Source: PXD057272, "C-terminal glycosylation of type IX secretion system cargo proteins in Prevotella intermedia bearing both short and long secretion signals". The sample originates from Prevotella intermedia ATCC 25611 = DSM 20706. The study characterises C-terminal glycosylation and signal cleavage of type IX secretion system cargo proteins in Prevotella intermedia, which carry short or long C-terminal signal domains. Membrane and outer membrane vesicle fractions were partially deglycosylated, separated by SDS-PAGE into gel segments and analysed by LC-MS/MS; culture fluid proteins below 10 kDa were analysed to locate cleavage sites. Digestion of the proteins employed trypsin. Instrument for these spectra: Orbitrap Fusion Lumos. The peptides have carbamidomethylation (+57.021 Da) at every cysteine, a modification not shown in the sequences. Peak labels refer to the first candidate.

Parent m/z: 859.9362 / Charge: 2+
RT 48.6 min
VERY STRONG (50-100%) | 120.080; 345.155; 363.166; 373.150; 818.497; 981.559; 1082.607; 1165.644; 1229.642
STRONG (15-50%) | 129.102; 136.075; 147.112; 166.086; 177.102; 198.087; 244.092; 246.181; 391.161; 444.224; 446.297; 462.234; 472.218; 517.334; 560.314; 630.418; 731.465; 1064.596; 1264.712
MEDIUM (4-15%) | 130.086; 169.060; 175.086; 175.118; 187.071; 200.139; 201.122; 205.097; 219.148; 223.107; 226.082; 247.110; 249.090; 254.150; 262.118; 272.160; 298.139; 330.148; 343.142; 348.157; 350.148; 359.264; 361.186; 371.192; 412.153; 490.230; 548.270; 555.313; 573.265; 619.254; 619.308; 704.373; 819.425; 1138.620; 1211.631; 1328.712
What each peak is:
147.112,y1 +K
246.181,y2 +V
359.264,y3 +I
446.297,y4 +S
517.334,y5 +A
630.418,y6 +L
731.465,y7 +T
818.497,y8 +S
981.559,y9 +Y
1082.607,y10 +T
1229.642,y11 +M[Oxidation]
1328.712,y12 +V
187.071,b2 +EG
244.092,b3 +G
391.161,b4 +F
490.230,b5 +V
129.102,y1-18
130.086,y1-17
1064.596,y10-18
1165.644,y11-64
1211.631,y11-18
1264.712,y12-64
169.060,b2-18
226.082,b3-18
373.150,b4-18
472.218,b5-18
573.265,b6-64
619.254,b6-18
363.166,a4
462.234,a5
177.102,internal-GF-28
201.122,internal-SI
205.097,internal-GF
247.110,internal-VM[Oxidation]
249.090,internal-M[Oxidation]T
254.150,internal-LAS-18
262.118,internal-GGF
272.160,internal-LAS
330.148,internal-VM[Oxidation]T-18
348.157,internal-VM[Oxidation]T
361.186,internal-GGFV
412.153,internal-M[Oxidation]TY
120.080,imm. F
136.075,imm. Y
Candidates, best first:
1. EGGFVM[Oxidation]TYSTLASIVK: confident
Elemental formula: C77H123N17O25S; Monoisotopic mass: 1717.8597 Da; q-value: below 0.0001; Observed mass: 1717.858 Da; Order not fixed by the main ion series: E1-G2